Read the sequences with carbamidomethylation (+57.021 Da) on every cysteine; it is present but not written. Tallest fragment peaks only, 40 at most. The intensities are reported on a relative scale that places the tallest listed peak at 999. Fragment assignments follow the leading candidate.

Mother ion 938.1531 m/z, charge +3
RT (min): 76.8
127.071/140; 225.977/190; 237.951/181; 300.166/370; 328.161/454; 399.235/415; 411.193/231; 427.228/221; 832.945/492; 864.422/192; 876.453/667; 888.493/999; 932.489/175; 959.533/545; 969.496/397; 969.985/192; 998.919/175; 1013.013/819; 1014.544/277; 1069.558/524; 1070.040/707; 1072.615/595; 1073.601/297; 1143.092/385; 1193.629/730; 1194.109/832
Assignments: 888.493: y8+, 959.533: y9+ +A, 1072.615: y10+ +L, 832.945: y16++, 876.453: y17++ +S, 969.496: y18++ +W, 1013.013: y19++ +S, 1069.558: y20++ +L, 1143.092: y21++ +F, 1193.629: y22++ +T, 328.161: b5+, 427.228: b6+ +V, 300.166: a5+, 399.235: a6+, 932.489: parent-NH3+++
Shortlist:
  VGGGGVTFLSWSPDGSHVLAPTPSALFR (good, 90%)
Mods: none
Formula: C129H194N34O37
Monoisotopic mass: 2811.4344 Da
Mass error: +1.1 ppm
Intensity explained: 70%
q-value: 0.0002
Neutral mass: 2811.437 Da

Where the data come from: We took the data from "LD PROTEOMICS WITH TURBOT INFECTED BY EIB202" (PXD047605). In terms of species, the sample is from Scophthalmus maximus. The sample: material: liver lipid droplets; time: 48 hours post-injection; treatment: PBS injection (control). Digestion was done with trypsin. Instrument: Q Exactive HF; fragmentation: HCD.